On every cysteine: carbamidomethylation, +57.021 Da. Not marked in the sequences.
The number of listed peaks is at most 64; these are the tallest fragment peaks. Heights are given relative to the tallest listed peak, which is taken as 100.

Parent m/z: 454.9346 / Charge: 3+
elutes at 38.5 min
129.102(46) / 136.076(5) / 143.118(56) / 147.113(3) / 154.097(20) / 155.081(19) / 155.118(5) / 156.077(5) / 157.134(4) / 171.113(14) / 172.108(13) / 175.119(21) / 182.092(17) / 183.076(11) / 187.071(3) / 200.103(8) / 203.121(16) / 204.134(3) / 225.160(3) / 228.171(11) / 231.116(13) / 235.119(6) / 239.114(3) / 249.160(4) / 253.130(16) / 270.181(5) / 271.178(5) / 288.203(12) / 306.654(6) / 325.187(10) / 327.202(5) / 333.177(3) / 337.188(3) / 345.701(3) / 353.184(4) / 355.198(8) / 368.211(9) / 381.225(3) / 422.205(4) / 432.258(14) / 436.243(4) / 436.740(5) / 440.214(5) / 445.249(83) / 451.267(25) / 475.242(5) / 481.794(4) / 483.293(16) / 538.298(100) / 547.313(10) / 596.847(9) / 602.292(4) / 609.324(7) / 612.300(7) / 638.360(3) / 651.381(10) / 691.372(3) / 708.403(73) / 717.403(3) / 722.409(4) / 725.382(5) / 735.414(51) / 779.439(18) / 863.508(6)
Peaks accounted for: y1 (156.077) | y2 (253.130) | y3 (381.225) | y6 (638.360) | y7 (735.414) | y7^2 (368.211) | y8 (863.508) | y8^2 (432.258) | y9^2 (481.794) | y10^2 (547.313) | y11^2 (596.847) | b2 (171.113) | b3 (270.181) | y2-H2O (235.119) | y7-H2O (717.403) | a2 (143.118) | int(PG) (155.081) | int(VM-CO) (203.121) | int(VK) (228.171) | int(VM) (231.116) | int(PGSI) (355.198) | int(PGSIK) (483.293)
ID: GLVMVKPGSIKPH - firm, 99%
PTMs: none | Molecular formula: C62H107N17O15S | Mass error: -2.5 ppm | Protein match: Elongation factor Tu, mitochondrial (TUFM, P49411) | Protein's organism: Homo sapiens | Precursor neutral mass: 1361.782 Da | Termini: one end was not made by the enzyme | Order taken from the database: G1-L2, G8-I10

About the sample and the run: Organism of origin: Homo sapiens. Experimental condition: material: retinal pigment epithelium, organelle-enriched fraction; clinical group: early AMD (Minnesota Grading System stage 2). Proteins were proteolysed with trypsin. Instrument of acquisition: Orbitrap Fusion Lumos.